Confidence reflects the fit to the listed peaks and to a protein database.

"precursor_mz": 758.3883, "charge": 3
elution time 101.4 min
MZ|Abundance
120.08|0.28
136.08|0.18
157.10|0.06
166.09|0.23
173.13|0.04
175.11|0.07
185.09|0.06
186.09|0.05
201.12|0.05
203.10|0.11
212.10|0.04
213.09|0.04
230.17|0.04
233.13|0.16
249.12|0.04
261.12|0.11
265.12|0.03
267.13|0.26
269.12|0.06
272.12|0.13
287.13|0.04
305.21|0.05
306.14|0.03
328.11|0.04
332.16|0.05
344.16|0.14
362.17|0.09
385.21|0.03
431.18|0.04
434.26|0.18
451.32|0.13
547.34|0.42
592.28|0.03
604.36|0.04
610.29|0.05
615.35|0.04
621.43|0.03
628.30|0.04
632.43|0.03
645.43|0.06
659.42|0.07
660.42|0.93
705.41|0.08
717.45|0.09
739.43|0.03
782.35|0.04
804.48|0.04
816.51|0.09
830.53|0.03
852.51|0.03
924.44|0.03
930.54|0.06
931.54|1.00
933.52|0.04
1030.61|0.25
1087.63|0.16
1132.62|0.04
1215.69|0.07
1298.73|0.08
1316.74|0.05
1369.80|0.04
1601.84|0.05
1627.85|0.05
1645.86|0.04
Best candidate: (+304.21)-EILVGDVGQTVDDPYTTF [0.98]
Modifications: a TMTpro tag on the N-terminus; Elemental formula: C96[13C]7H158N20[15N]2O35; Monoisotopic mass: 2272.1435 Da; Mass error: -0.2 ppm; Matched intensity: 84%; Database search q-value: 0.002; Cleavage: one end was not made by the enzyme; Order taken from the database: V4-G5, V11-D13, P14-T16
Peaks accounted for: {"120.08": "imm. F", "136.08": "imm. Y", "157.10": "VG internal", "166.09": "y1", "173.13": "TV-CO internal", "175.11": "TT-CO internal", "185.09": "DP-CO internal", "186.09": "GQ internal", "201.12": "TV internal", "203.10": "TT internal", "213.09": "DP internal", "233.13": "PY-CO internal", "249.12": "y2-H2O", "261.12": "PY internal", "265.12": "YT internal", "267.13": "y2", "269.12": "GQT-H2O internal", "272.12": "VGD internal", "287.13": "GQT internal", "305.21": "cleaved tag", "328.11": "DDP internal", "344.16": "PYT-H2O internal", "362.17": "PYT internal", "385.21": "LVGD internal", "431.18": "TVDD internal", "434.26": "b1", "547.34": "b2", "610.29": "y5-H2O", "628.30": "y5", "632.43": "a3", "660.42": "b3", "816.51": "b5", "931.54": "b6", "1030.61": "b7", "1087.63": "b8", "1215.69": "b9", "1298.73": "b10-H2O", "1316.74": "b10", "1627.85": "b13-H2O", "1645.86": "b13"}

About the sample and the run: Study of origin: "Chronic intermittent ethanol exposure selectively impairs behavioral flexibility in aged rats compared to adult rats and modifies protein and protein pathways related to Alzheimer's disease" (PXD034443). The sample was sourced from Rattus norvegicus. Experimental condition: material: hippocampus; time: young adult (8 weeks old at start); tmt mix: ethanol gavage and water gavage rats; fraction: 15. Peptides were produced with trypsin as the protease. Acquired on Q Exactive HF.